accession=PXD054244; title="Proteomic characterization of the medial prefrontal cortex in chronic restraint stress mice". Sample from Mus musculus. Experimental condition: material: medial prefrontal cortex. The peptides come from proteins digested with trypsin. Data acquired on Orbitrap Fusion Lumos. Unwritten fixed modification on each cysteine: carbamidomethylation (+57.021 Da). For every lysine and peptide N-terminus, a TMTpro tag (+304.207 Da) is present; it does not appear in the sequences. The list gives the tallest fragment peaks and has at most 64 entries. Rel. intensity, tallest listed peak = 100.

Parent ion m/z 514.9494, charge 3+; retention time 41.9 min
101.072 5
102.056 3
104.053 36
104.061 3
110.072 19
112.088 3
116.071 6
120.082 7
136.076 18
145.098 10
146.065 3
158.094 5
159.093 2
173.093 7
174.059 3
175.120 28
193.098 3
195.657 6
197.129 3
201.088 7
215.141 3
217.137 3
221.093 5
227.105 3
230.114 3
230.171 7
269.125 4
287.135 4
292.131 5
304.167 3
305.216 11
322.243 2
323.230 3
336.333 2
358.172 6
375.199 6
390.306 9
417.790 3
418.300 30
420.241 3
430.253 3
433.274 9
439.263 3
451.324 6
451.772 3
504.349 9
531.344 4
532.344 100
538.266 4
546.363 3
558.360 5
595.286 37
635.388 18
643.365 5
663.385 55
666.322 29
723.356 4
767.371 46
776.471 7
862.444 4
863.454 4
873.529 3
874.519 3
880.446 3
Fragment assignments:
175.120 → y1 +R
375.199 → y3 +AE
538.266 → y4 +Y
595.286 → y5 +G
666.322 → y6 +A
767.371 → y7 +T
418.300 → b1 +I
532.344 → b2 +N
663.385 → b3 +M
776.471 → b4 +L
158.094 → y1-NH3
287.135 → y2-NH3
358.172 → y3-NH3
862.444 → y8-H2O
390.306 → a1
504.349 → a2
635.388 → a3
145.098 → internal-TA-CO
173.093 → internal-TA
193.098 → internal-GY-CO
197.129 → internal-LT-H2O
201.088 → internal-AE
215.141 → internal-LT
221.093 → internal-GY
230.114 → internal-TAG
292.131 → internal-AGY
102.056 → immonium E
104.053 → immonium M
112.088 → immonium R-NH3
136.076 → immonium Y
305.216 → intact tag
Putative IDs: {"INMLTAGYAER": 0.99}
PTMs: only the fixed ones
Calculated mass: 1541.8197 Da
Precursor error: +4.3 ppm
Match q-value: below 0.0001
Precursor neutral mass: 1541.826 Da
Residues the ladder does not order: A9-E10